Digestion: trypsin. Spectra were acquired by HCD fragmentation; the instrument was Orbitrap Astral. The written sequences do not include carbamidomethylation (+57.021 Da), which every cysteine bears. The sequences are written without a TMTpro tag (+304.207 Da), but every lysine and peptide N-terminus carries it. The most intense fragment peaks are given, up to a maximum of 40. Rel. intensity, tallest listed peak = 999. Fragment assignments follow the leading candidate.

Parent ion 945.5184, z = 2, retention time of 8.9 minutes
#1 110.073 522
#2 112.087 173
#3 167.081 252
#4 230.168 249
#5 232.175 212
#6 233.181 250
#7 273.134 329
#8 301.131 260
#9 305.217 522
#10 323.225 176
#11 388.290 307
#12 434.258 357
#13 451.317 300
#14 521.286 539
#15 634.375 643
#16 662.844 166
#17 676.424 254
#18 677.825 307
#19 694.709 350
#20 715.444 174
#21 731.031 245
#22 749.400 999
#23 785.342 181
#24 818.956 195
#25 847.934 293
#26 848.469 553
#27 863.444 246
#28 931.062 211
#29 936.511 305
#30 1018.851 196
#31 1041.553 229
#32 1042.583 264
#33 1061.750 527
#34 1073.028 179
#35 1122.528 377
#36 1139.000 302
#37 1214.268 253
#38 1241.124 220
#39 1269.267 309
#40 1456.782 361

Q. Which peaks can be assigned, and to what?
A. {"tag ion": 305.217, "b1": 434.258, "y1": 451.317, "b2": 521.286, "b3": 634.375, "b4": 749.400, "b5": 848.469, "prec-H2O^2+": 936.511, "y6": 1042.583, "y10": 1456.782}

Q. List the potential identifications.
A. ESLDVYELDAK, 99%

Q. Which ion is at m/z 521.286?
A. m/z 521.286 corresponds to b2, i.e. the first 2 residues (ES), charge 1+.